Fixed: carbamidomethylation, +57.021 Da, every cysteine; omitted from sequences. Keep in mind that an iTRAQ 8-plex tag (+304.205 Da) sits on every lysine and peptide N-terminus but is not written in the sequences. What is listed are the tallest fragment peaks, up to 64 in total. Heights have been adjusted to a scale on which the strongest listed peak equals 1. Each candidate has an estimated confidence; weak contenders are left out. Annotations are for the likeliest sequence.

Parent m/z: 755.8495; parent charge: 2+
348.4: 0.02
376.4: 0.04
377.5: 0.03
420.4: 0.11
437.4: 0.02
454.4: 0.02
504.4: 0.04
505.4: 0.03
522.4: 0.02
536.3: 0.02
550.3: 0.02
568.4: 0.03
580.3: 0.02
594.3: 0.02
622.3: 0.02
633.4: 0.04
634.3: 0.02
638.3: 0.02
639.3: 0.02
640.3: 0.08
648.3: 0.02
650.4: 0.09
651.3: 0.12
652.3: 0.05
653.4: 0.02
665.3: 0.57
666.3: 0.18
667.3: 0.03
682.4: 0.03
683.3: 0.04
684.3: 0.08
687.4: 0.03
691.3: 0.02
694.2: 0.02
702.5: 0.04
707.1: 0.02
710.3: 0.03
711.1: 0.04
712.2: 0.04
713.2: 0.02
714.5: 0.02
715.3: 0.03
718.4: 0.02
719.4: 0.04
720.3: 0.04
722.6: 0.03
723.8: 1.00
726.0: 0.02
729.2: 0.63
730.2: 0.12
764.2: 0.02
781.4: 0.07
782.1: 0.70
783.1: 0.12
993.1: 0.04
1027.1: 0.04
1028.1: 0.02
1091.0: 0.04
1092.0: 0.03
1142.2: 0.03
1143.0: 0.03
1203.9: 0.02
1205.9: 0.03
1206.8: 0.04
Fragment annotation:
729.2 → y6
420.4 → b1 +D
782.1 → b4 +CSD
764.2 → b4-H2O
730.2 → y6 iso1
783.1 → b4 iso1
Sequences that fit:
1. DCSDPNPM(+15.99)VR (0.95)
PTMs: oxidation on M8
Mass error: -0.9 ppm
Explained intensity: 32%
Backbone bonds with an ion: 2 of 9
Protein match: AP complex subunit beta (Ap4b1, A0A8I6A896)

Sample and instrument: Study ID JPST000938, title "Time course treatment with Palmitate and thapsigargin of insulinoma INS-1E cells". The sample is from Rattus rattus. Sample conditions: material: INS-1E insulinoma cells; strain: INS-1E. Proteins were digested with trypsin. Precursors were fragmented using CID; instrument: LTQ Orbitrap Velos. Expect fragment mass errors of up to 0.5 m/z.